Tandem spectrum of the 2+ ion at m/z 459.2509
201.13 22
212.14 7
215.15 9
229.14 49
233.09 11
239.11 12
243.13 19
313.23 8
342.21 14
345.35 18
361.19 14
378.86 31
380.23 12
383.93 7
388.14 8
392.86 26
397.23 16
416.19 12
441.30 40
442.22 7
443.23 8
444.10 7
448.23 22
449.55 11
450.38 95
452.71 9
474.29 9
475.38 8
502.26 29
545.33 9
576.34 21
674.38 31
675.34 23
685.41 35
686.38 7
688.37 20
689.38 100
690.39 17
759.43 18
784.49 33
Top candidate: VELQSKVD (99%)
Mods: none; Elemental formula: C39H68N10O15; Calculated monoisotopic mass: 916.4866 Da; Precursor error: +0.7 ppm; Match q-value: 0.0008; Source protein: Keratin, type II cytoskeletal 2 epidermal (KRT2, P35908); Protein positions: 297-304; Species: Homo sapiens; Order not fixed by the main ion series: V1-E2
Peak labels:
201.13 22 a2
212.14 7 b2-17
215.15 9 y2-18
229.14 49 b2
233.09 11 y2
239.11 12 ?
243.13 19 ?
313.23 8 ?
342.21 14 b3
345.35 18 y6(2+)
361.19 14 y3
378.86 31 ?
380.23 12 ?
383.93 7 b7-18(2+)
388.14 8 ?
392.86 26 b7(2+)
397.23 16 ?
416.19 12 ?
441.30 40 ?
442.22 7 ?
443.23 8 ?
444.10 7 ?
448.23 22 y4
449.55 11 ?
450.38 95 prec-18(2+)
452.71 9 ?
474.29 9 ?
475.38 8 ?
502.26 29 ?
545.33 9 ?
576.34 21 y5
674.38 31 ?
675.34 23 ?
685.41 35 b6
686.38 7 b6 isotope
688.37 20 ?
689.38 100 y6
690.39 17 y6 isotope
759.43 18 ?
784.49 33 b7

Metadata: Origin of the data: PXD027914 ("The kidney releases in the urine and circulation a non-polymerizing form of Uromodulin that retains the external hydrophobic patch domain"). Species sampled: Homo sapiens. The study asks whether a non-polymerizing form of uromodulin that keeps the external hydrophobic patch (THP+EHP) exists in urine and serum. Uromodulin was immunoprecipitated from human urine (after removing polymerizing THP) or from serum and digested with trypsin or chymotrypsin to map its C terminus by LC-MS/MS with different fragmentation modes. Conditions of this sample: method: Orbitrap Fusion Lumos, trypsin digest, CID. Peptides were produced with trypsin as the protease. Which fragmentation method? CID. Low-resolution MS/MS; allow 0.5 m/z on fragment masses.